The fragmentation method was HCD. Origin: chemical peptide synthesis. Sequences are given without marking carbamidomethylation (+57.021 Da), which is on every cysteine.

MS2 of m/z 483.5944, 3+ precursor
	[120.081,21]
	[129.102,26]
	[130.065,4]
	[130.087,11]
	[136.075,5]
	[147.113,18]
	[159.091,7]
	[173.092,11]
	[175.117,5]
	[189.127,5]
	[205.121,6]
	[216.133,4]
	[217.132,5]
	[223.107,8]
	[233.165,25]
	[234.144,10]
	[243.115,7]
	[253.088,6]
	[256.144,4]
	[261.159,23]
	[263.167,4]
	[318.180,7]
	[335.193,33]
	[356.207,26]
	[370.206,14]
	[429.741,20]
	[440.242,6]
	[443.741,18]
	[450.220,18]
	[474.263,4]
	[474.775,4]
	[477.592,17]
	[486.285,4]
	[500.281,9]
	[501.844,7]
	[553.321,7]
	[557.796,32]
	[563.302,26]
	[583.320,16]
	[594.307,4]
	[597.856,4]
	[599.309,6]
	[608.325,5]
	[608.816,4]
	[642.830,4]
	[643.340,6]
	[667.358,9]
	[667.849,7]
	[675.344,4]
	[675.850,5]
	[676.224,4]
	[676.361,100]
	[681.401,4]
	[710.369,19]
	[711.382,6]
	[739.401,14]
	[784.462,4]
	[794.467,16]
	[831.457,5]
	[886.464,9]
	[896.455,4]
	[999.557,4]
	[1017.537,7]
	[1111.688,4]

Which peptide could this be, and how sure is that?
PWRIWFLDTSK (confidence 0.99)

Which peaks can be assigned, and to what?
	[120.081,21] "immonium F"
	[129.102,26] "y_1-H2O"
	[130.065,4] "?"
	[130.087,11] "y_1-NH3"
	[136.075,5] "?"
	[147.113,18] "y_1"
	[159.091,7] "immonium W"
	[173.092,11] "?"
	[175.117,5] "?"
	[189.127,5] "?"
	[205.121,6] "?"
	[216.133,4] "y_2-H2O"
	[217.132,5] "?"
	[223.107,8] "?"
	[233.165,25] "FL-CO internal"
	[234.144,10] "y_2"
	[243.115,7] "?"
	[253.088,6] "?"
	[256.144,4] "a_2"
	[261.159,23] "FL internal"
	[263.167,4] "?"
	[318.180,7] "?"
	[335.193,33] "y_3"
	[356.207,26] "?"
	[370.206,14] "b_5^2"
	[429.741,20] "?"
	[440.242,6] "b_3"
	[443.741,18] "b_6^2"
	[450.220,18] "y_4"
	[474.263,4] "?"
	[474.775,4] "?"
	[477.592,17] "precursor-H2O^3"
	[486.285,4] "?"
	[500.281,9] "b_7^2"
	[501.844,7] "?"
	[553.321,7] "b_4"
	[557.796,32] "b_8^2"
	[563.302,26] "y_5"
	[583.320,16] "y_9^2"
	[594.307,4] "?"
	[597.856,4] "?"
	[599.309,6] "b_9-H2O^2"
	[608.325,5] "b_9^2"
	[608.816,4] "?"
	[642.830,4] "b_10-H2O^2"
	[643.340,6] "?"
	[667.358,9] "y_10-H2O^2"
	[667.849,7] "y_10-NH3^2"
	[675.344,4] "?"
	[675.850,5] "?"
	[676.224,4] "?"
	[676.361,100] "y_10^2"
	[681.401,4] "?"
	[710.369,19] "y_6"
	[711.382,6] "?"
	[739.401,14] "b_5"
	[784.462,4] "?"
	[794.467,16] "?"
	[831.457,5] "?"
	[886.464,9] "b_6"
	[896.455,4] "y_7"
	[999.557,4] "b_7"
	[1017.537,7] "?"
	[1111.688,4] "?"